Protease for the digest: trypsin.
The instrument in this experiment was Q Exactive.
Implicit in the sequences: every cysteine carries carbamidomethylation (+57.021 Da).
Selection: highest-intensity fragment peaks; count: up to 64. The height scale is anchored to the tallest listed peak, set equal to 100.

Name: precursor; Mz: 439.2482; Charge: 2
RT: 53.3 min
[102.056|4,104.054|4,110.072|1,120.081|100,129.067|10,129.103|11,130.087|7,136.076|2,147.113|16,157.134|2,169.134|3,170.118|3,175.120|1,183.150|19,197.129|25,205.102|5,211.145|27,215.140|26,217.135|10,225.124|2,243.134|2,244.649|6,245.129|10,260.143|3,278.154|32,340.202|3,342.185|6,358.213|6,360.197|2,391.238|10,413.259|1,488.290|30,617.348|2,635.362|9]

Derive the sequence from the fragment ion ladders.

Precursor record: m/z 439.2482 | charge 2+ | neutral mass 876.482 Da.

With water plus a proton (19.018) as the starting point, the y ladder from the C-terminus reads:
y1 147.113: +128.095 = K
y2 278.154: +131.041 = M
y3 391.238: +113.084 = L/I
y4 488.290: +97.052 = P
y5 635.362: +147.072 = F
Interval from the last y ion to the full peptide (MH+): 242.13 = possibly E + L/I, or K + N

Reading, N- to C-terminus: (242.13 Da)FPLMK (unresolved stretches are given as masses). L = Leu or Ile.

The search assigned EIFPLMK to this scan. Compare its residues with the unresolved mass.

242.13 = EI (calculated 242.127)
Total: 876.478 Da calculated, 876.482 Da from the precursor.

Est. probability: 99%
Peaks accounted for: a1 at 102.056; Imm-M at 104.054; Imm-F at 120.081; y1-H2O at 129.103; y1-NH3 at 130.087; y1 at 147.113; int. PL-CO at 183.150; int. PL at 211.145; a2 at 215.140; int. FP-CO at 217.135; b2-H2O at 225.124; b2 at 243.134; y4(2+) at 244.649; int. FP at 245.129; y2-H2O at 260.143; y2 at 278.154; int. PLM at 342.185; int. IFP at 358.213; y3 at 391.238; y4 at 488.290; y5 at 635.362